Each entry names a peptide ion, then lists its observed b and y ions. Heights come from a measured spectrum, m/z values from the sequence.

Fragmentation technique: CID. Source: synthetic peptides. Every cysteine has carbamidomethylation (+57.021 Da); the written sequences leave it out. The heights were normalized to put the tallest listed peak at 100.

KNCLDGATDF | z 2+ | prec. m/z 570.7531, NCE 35
166.086 : 12% = y1
243.145 : 2% = b2
281.113 : 39% = y2
316.147 : 1% = b5++
380.176 : 4% = b7++
382.161 : 42% = y3
403.176 : 7% = b3
430.700 : 3% = b8++
453.198 : 5% = y4
488.214 : 77% = b9++
510.219 : 23% = y5
516.260 : 37% = b4
625.246 : 27% = y6
631.287 : 40% = b5
688.308 : 9% = b6
738.330 : 9% = y7
759.345 : 100% = b7
860.393 : 84% = b8
898.361 : 7% = y8
975.420 : 87% = b9
1012.404 : 2% = y9

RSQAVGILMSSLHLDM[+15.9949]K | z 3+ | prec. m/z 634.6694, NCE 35
205.091 : 1% = y3++
222.122 : 1% = b4++
244.140 : 1% = b2
271.656 : 1% = b5++
294.148 : 18% = y2
300.167 : 1% = b6++
330.163 : 2% = y5++
356.709 : 4% = b7++
372.199 : 1% = b3
386.705 : 1% = y6++
409.175 : 6% = y3
413.251 : 8% = b8++
430.221 : 2% = y7++
443.236 : 3% = b4
473.737 : 3% = y8++
478.771 : 5% = b9++
522.259 : 14% = y4
522.287 : 14% = b10++
539.257 : 8% = y9++
542.305 : 6% = b5
595.799 : 9% = y10++
599.326 : 14% = b6
652.341 : 1% = y11++
659.318 : 14% = y5
680.852 : 1% = y12++
690.874 : 14% = b13++
712.410 : 27% = b7
730.386 : 1% = y13++
747.417 : 12% = b14++
765.905 : 1% = y14++
772.402 : 8% = y6
804.930 : 100% = b15++
825.494 : 22% = b8
829.934 : 3% = y15++
859.434 : 9% = y7
873.450 : 1% = y16++
878.448 : 14% = b16++
946.466 : 15% = y8
956.535 : 5% = b9
1043.567 : 1% = b10
1077.507 : 8% = y9
1130.599 : 2% = b11
1190.591 : 2% = y10
1243.683 : 4% = b12
1360.696 : 1% = y12

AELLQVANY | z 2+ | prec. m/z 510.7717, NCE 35
182.081 : 47% = y1
201.087 : 2% = b2
296.124 : 5% = y2
314.171 : 3% = b3
367.161 : 15% = y3
427.255 : 8% = b4
466.230 : 24% = y4
555.314 : 23% = b5
594.288 : 8% = y5
654.382 : 21% = b6
707.372 : 1% = y6
725.419 : 8% = b7
820.456 : 1% = y7
839.462 : 100% = b8
949.499 : 1% = y8

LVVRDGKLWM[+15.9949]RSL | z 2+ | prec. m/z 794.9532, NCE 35
312.228 : 2% = b3
375.235 : 2% = y3
411.221 : 1% = y6++
441.282 : 2% = b8++
468.329 : 9% = b4
475.268 : 2% = y7++
522.270 : 5% = y4
534.322 : 4% = b9++
561.292 : 4% = y9++
583.356 : 100% = b5
607.839 : 7% = b10++
639.343 : 4% = y10++
640.378 : 5% = b6
685.890 : 18% = b11++
688.877 : 6% = y11++
708.350 : 7% = y5
729.406 : 57% = b12++
738.411 : 61% = y12++
768.473 : 9% = b7
821.434 : 2% = y6
881.557 : 4% = b8
949.529 : 3% = y7
1006.550 : 63% = y8
1067.636 : 4% = b9
1121.577 : 10% = y9
1214.671 : 5% = b10
1277.678 : 1% = y10
1370.773 : 1% = b11